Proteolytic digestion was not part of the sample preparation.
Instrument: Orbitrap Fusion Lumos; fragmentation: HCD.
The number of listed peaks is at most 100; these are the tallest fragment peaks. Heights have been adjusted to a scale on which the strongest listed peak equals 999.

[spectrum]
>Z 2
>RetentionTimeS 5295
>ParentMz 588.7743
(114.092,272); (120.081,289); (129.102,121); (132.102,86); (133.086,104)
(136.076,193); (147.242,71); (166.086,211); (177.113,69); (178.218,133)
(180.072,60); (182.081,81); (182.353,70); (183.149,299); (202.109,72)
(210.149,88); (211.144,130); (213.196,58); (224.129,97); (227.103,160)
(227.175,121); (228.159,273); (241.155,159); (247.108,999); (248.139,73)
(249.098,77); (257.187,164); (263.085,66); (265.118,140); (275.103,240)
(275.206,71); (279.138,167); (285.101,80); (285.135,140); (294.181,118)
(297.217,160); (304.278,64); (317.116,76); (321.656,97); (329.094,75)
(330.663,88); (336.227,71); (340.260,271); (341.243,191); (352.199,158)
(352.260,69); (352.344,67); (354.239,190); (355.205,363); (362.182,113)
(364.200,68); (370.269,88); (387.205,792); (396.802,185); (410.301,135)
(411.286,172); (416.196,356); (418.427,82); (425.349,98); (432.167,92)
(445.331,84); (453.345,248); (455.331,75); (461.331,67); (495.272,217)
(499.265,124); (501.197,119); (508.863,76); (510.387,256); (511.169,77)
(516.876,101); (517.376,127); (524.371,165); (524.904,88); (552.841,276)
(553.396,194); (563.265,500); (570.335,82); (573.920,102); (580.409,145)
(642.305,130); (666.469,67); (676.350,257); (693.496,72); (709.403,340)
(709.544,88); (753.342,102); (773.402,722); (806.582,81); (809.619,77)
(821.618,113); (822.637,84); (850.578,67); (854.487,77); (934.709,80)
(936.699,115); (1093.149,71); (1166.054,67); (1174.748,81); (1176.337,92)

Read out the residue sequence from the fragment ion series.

The precursor ion at m/z 588.7743 carries charge 2+, so its neutral mass is 1175.534 Da.

y-ion series, C-terminus onward, starting at 19.018 (water plus a proton):
y1 132.102: +113.084 = L/I
y2 279.138: +147.036 = M(+15.99)
y3 416.196: +137.058 = H
y4 563.265: +147.069 = F
y5 676.350: +113.085 = L/I
y6 773.402: +97.052 = P
Step from the final y ion to the whole peptide (MH+): 403.14 = unidentified residues

Stepping through the b ions from the N-terminus, beginning from a proton (1.007):
b(n) 275.103: +274.096 = unidentified residues
b(n) 501.197: +226.094 = possibly E + P

Between the cleavages of b 275.103 and y 773.402, by the precursor mass: 129.04 = E

So far the sequence reads (274.096 Da)EPLFHM[+15.9949]L, with masses in place of the unread parts. L = Leu or Ile.

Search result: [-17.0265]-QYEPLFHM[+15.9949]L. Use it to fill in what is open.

274.096: [-17.0265]-QY, 274.095 by calculation
The whole peptide comes to 1175.532 Da, against 1175.534 measured.

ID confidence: 99%
What each peak is: y1-H2O at 114.092; immonium F at 120.081; y1 at 132.102; immonium Y at 136.076; a2 at 247.108; b2 at 275.103; y2 at 279.138; y3-CH4SO at 352.199; y6-CH4SO²⁺ at 355.205; y6²⁺ at 387.205; y3 at 416.196; internal FHM[+15.9949] at 432.167; internal PLFH at 495.272; y4-CH4SO at 499.265; b4 at 501.197; y4 at 563.265; internal PLFHM[+15.9949] at 642.305; y5 at 676.350; y6-CH4SO at 709.403; y6 at 773.402